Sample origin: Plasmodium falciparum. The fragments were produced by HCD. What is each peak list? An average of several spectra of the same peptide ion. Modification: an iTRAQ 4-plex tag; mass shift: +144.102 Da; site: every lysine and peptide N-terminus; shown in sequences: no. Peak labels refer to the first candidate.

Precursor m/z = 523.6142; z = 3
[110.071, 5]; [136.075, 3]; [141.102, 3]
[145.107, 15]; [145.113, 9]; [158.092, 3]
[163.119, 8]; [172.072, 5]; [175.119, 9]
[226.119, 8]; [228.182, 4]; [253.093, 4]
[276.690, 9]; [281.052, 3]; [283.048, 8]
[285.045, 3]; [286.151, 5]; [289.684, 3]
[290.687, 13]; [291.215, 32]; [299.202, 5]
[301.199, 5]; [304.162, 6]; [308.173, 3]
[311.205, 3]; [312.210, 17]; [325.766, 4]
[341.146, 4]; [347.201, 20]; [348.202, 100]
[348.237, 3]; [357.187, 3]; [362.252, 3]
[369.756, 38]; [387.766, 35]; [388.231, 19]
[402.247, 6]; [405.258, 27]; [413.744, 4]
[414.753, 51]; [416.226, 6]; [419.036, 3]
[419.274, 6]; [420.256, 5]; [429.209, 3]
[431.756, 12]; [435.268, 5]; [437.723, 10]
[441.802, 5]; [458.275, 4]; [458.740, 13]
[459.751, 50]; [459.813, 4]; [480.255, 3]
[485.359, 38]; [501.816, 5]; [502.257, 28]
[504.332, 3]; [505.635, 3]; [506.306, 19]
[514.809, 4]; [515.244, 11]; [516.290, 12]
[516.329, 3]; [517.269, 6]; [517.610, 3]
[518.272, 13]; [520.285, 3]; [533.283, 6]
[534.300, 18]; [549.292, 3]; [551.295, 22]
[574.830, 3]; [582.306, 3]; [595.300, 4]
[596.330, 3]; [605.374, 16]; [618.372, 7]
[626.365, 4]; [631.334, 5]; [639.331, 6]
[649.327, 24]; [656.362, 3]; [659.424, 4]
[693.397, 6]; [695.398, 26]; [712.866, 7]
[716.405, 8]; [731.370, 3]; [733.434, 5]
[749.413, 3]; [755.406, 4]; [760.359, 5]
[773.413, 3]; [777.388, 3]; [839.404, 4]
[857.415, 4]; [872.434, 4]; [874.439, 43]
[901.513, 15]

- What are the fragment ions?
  {"136.075": "Imm-Y", "145.107": "tag ion", "290.687": "b2^2", "291.215": "y1", "308.173": "b1", "341.146": "int. DPQ", "348.202": "b3^2", "388.231": "y2-NH3", "405.258": "y2", "429.209": "y6-NH3^2", "437.723": "y6^2", "516.290": "y3-H2O", "517.269": "y3-NH3", "517.610": "prec-H2O^3", "518.272": "b6^2", "534.300": "y3", "631.334": "y8^2", "649.327": "y4", "695.398": "b3", "760.359": "y5-NH3", "777.388": "y5", "857.415": "y6-NH3", "874.439": "y6"}

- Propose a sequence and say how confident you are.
    YKDPQDENK: 99%

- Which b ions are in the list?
  b1, b2, b3 and b6.

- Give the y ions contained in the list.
  y1, y2, y3, y4, y5, y6 and y8.

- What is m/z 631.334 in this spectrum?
  m/z 631.334 is labelled y8^2, which refers to the last 8 residues (KDPQDENK), charge 2+.